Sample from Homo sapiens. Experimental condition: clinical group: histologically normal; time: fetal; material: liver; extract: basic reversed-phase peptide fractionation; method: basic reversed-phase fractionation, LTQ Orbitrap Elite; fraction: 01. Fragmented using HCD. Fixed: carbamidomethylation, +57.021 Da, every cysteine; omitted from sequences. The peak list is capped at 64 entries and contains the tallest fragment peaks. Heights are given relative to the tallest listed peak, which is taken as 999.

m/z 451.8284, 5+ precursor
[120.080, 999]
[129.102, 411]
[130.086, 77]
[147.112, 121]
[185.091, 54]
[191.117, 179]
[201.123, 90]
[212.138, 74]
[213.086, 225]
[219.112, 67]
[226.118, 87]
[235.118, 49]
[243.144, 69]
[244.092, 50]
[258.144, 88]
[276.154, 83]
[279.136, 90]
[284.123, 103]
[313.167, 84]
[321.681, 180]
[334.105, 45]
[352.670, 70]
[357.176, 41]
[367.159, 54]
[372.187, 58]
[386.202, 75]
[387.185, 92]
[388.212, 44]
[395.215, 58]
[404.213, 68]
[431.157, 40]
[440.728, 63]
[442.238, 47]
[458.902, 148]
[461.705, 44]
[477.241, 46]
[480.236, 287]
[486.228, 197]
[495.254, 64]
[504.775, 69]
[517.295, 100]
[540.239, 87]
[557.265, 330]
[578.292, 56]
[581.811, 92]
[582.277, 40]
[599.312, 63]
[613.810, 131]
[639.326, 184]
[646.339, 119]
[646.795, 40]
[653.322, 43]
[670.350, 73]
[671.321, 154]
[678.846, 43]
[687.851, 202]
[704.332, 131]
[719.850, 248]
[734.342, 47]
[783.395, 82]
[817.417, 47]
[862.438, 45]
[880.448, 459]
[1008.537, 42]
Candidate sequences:
1) FANKQDLPDAM(+15.99)KPHEIQEK (0.99)
Mods: oxidation on M11
Precursor error: +0.2 ppm
Backbone bonds with an ion: 14 of 18
Organism: Homo sapiens
Observed mass: 2254.106 Da
Order not shown by the fragments: F1-A2, N3-D6
Assigned peaks: 120.080 -> imm. F; 129.102 -> y1-H2O; 130.086 -> y1-NH3; 147.112 -> y1; 185.091 -> int PD-CO; 191.117 -> a2; 213.086 -> int PD; 219.112 -> b2; 235.118 -> int PH; 243.144 -> int NK; 244.092 -> int QD; 258.144 -> y2-H2O; 276.154 -> y2; 284.123 -> int PDA; 334.105 -> int DAM(+15.99); 352.670 -> b6^2; 357.176 -> int QDL; 372.187 -> int KQD; 386.202 -> y3-H2O; 387.185 -> y3-NH3; 404.213 -> y3; 431.157 -> int PDAM(+15.99); 440.728 -> y7^2; 442.238 -> int ANKQ; 477.241 -> int PHEI; 480.236 -> y12^3; 486.228 -> int NKQD; 504.775 -> y8^2; 517.295 -> y4; 578.292 -> y9^2; 581.811 -> y10-CH4SO^2; 613.810 -> y10^2; 639.326 -> y11-CH4SO^2; 646.339 -> y5; 671.321 -> y11^2; 687.851 -> y12-CH4SO^2; 704.332 -> b6; 719.850 -> y12^2; 734.342 -> int PHEIQE; 783.395 -> y6; 817.417 -> b7; 862.438 -> y7-H2O; 880.448 -> y7; 1008.537 -> y8